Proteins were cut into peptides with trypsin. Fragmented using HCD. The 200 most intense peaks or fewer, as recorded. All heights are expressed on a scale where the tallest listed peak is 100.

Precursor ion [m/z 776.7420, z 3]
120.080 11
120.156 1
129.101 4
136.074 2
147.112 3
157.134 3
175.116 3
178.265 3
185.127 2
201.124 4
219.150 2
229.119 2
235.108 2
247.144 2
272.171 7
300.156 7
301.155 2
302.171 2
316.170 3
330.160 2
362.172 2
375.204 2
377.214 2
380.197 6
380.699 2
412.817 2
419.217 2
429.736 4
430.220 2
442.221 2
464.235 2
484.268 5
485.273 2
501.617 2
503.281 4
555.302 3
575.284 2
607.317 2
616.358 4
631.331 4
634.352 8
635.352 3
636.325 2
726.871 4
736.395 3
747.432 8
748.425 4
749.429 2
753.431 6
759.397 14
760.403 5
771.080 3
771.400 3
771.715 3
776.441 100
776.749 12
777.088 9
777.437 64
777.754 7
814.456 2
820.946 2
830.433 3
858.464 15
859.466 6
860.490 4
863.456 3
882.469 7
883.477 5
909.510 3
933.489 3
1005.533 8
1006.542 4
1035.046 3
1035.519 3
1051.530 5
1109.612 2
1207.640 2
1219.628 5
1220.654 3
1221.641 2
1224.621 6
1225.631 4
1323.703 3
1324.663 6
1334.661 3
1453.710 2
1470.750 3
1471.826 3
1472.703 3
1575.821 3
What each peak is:
* 147.112 = y1 +K
* 503.281 = y4 +ENL
* 616.358 = y5 +L
* 753.431 = y6 +H
* 377.214 = y6++
* 882.469 = y7 +E
* 1109.612 = y9 +NI
* 555.302 = y9++
* 1224.621 = y10 +D
* 1323.703 = y11 +V
* 1470.750 = y12 +F
* 484.268 = b4
* 631.331 = b5 +F
* 316.170 = b5++
* 759.397 = b6 +Q
* 380.197 = b6++
* 858.464 = b7 +V
* 429.736 = b7++
* 1005.533 = b8 +F
* 1219.628 = b10 +VD
* 1575.821 = b13 +NIE
* 129.101 = y1-H2O
* 485.273 = y4-H2O
* 736.395 = y6-NH3
* 1453.710 = y12-NH3
* 726.871 = y12-H2O++
* 120.080 = b2-NH3++
* 771.080 = prec-NH3+++
* 219.150 = VF-CO internal
* 247.144 = VF internal
* 362.172 = FVD internal
* 375.204 = FQV internal
* 380.699 = b6++ iso1
* 760.403 = b6 iso1
* 859.466 = b7 iso1
* 883.477 = y7 iso1
* 1006.542 = b8 iso1
* 1225.631 = y10 iso1
Ranked matches: {"RVNNFQVFVDNIEHLENLK": "secure"}
PTMs: none
Calculated mass: 2327.2022 Da
Error: +0.8 ppm
Matched intensity: 34%
Measured neutral mass: 2327.204 Da
Residues the ladder does not order: R1-N4, N11-I12, E16-L18